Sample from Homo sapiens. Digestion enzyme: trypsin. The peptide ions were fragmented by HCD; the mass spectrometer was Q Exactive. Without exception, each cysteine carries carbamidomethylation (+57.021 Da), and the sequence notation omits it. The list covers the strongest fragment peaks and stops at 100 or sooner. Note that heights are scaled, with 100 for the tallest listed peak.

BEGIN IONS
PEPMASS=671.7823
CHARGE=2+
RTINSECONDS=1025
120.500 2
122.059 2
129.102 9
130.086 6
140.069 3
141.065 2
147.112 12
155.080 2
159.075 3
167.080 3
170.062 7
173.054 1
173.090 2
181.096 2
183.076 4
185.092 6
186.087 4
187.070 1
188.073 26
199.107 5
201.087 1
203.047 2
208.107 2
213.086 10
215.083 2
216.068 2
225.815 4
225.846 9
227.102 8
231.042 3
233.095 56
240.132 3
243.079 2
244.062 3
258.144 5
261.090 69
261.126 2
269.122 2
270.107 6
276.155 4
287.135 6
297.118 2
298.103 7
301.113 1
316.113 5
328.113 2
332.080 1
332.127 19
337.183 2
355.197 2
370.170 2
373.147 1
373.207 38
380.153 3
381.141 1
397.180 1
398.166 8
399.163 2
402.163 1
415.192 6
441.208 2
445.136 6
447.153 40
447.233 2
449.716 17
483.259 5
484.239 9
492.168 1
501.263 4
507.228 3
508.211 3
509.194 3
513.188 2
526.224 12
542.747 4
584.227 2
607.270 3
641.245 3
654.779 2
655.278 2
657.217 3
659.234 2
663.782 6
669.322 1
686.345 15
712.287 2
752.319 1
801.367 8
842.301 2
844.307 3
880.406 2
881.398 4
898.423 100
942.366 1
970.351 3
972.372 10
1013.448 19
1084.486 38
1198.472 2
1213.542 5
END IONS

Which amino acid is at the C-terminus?
K (lysine).

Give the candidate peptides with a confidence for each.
{"M(+15.99)E(-18.01)ADPDGQQPEK": "90%"}

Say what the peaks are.
147.112: y1 | 276.155: y2 | 373.207: y3 | 501.263: y4 | 686.345: y6 | 801.367: y7 | 898.423: y8 | 449.716: y8 2+ | 1013.448: y9 | 507.228: y9 2+ | 1084.486: y10 | 542.747: y10 2+ | 445.136: b4 | 657.217: b6 | 842.301: b8 | 970.351: b9 | 129.102: y1-H2O | 130.086: y1-NH3 | 258.144: y2-H2O | 355.197: y3-H2O | 483.259: y4-H2O | 484.239: y4-NH3 | 669.322: y6-NH3 | 880.406: y8-H2O | 881.398: y8-NH3 | 381.141: b4-CH4SO | 155.080: internal-E(-18.01)A-CO | 159.075: internal-AD-CO | 173.054: internal-DG | 183.076: internal-E(-18.01)A | 185.092: internal-DP-CO | 186.087: internal-GQ | 187.070: internal-AD | 199.107: internal-PE-CO | 213.086: internal-DP | 227.102: internal-PE | 270.107: internal-PDG | 298.103: internal-E(-18.01)AD | 301.113: internal-DGQ | 328.113: internal-DPD | 398.166: internal-PDGQ | 526.224: internal-PDGQQ